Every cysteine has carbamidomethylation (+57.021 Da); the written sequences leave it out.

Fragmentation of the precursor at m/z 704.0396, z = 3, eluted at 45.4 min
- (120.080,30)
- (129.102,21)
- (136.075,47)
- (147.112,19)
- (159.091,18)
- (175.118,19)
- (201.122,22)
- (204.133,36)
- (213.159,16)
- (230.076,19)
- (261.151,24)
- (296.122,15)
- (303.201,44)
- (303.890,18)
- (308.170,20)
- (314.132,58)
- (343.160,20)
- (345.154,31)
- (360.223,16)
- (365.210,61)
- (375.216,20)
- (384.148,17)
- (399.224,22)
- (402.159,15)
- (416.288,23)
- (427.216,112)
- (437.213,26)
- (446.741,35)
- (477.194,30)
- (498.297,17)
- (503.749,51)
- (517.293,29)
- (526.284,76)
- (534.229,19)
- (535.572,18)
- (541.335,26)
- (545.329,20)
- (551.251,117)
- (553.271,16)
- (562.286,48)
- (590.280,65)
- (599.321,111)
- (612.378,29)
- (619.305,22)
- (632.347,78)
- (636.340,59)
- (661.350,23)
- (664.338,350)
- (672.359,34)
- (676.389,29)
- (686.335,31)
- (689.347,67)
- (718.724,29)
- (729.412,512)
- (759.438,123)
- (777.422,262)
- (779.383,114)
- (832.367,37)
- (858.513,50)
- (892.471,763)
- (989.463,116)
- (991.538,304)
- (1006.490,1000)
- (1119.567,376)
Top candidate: AVHENILNDLVYPSEIVGK, 99%
Modified residues: none; Precursor mass error: -6.5 ppm; Backbone bonds with an ion: 14 of 18; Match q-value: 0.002; Cleavage: one end was not made by the enzyme
Matched peaks:
129.102	y1-H2O
136.075	Imm-Y
147.112	y1
204.133	y2
213.159	int. LV
230.076	int. ND
296.122	int. PSE-H2O
303.201	y3
308.170	b3
314.132	int. PSE
343.160	int. LND
365.210	y7^2
399.224	int. EIVG
416.288	y4
427.216	int. PSEI
437.213	b4
446.741	y8^2
477.194	int. YPSE
503.749	b9^2
526.284	int. PSEIV
534.229	b5-NH3
545.329	y5
551.251	b5
636.340	a6
664.338	b6
729.412	y7
777.422	b7
892.471	y8
989.463	b9-NH3
991.538	y9
1006.490	b9
1119.567	b10

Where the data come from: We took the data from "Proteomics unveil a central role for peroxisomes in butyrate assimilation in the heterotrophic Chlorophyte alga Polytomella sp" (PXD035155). Species: Polytomella sp. SAG 198.80. Recorded for this sample: strain: SAG 198.80; material: cells; medium: HAP medium with acetate (1 gC/L); time: exponential growth phase. Digest: trypsin. For these measurements the instrument was Q Exactive HF.